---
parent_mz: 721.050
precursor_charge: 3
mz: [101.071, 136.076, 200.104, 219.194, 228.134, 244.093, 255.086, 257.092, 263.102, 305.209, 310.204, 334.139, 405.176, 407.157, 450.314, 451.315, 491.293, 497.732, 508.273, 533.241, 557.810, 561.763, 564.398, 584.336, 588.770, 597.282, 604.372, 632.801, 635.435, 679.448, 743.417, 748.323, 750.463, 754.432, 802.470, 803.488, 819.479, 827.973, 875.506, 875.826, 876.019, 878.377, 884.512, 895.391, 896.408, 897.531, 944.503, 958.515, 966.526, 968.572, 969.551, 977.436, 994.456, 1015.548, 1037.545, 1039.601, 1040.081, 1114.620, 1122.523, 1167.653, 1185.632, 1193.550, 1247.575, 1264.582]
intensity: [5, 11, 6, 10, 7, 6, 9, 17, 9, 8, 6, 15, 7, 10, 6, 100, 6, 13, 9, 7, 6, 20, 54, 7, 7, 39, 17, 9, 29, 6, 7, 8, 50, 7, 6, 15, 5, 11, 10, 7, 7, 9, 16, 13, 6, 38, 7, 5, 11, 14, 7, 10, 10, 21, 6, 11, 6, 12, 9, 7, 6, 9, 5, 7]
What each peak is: {"y1": 451.315, "y2": 564.398, "y4": 750.463, "y5": 897.531, "y3": 635.435, "AFD internal": 334.139, "y6": 968.572, "b7": 895.391, "immonium Y": 136.076, "y7": 1039.601, "b3": 407.157, "b8-NH3": 977.436, "b8": 994.456, "b10": 1193.550, "FD internal": 263.102, "b9": 1122.523, "b7-NH3": 878.377, "whole tag": 305.209, "b6": 748.323, "y8++": 584.336, "y8": 1167.653, "b11": 1264.582, "LN internal": 228.134, "AAFD internal": 405.176, "b2": 244.093, "QA internal": 200.104, "immonium Q": 101.071, "b11-NH3": 1247.575}
Best candidate: ENYLNNFVQAAFDAIK[+304.2054] - firm, 98%
Calculated monoisotopic mass: 2160.1158 Da | Matched intensity: 56% | Organism: Phaeodactylum tricornutum | Residues whose order the peaks leave open: E1-N2, L4-N6

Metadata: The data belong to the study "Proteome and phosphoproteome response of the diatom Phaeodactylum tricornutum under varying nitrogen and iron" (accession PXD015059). Material from Phaeodactylum tricornutum was analysed. Digestion was done with trypsin. Which instrument? LTQ Orbitrap Velos.